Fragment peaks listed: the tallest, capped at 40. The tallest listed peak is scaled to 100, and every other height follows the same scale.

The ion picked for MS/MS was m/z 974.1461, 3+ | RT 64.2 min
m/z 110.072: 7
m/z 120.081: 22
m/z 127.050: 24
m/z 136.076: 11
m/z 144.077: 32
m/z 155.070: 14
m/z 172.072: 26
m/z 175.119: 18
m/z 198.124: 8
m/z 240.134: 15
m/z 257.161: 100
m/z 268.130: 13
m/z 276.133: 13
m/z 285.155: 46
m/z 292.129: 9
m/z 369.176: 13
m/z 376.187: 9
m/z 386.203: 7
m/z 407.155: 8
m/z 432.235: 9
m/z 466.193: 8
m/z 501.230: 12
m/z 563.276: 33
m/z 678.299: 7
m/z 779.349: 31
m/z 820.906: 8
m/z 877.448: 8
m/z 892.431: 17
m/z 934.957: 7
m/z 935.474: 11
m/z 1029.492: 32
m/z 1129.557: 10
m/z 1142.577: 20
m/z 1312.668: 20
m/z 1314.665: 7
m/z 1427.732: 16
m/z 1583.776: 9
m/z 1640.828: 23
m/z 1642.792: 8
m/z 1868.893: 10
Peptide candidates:
* (+57.02)-NLTDYGAFIDLGGVDGLLHITDMAWR	fairly confident, 90%
Mods: carbamidomethylation on the N-terminus
Theoretical neutral mass: 2919.4225 Da
Matched intensity: 80%
Cleavages seen: 16 of 25
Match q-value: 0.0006
Explained peaks: 175.12 y1, 432.24 y3, 563.28 y4, 678.30 y5, 779.35 y6, 892.43 y7, 1029.49 y8, 1142.58 y9, 1312.67 y11, 1640.83 y15, 820.91 y15 2+, 877.45 y16 2+, 934.96 y17 2+, 172.07 b1, 285.16 b2, 386.20 b3, 501.23 b4, 268.13 b2-NH3, 369.18 b3-NH3, 144.08 a1, 257.16 a2, 276.13 int(GAF), 292.13 int(YGA), 376.19 int(FID), 407.16 int(DYGA), 110.07 imm H, 120.08 imm F, 136.08 imm Y

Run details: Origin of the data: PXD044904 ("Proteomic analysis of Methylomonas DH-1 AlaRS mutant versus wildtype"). The sample analysed here came from Methylomonas sp. Sample conditions: strain: DH-1; material: cells; medium: nitrate mineral salts medium with 20% methane. enzyme=trypsin. The spectra come from Q Exactive Plus, and fragmentation was by HCD.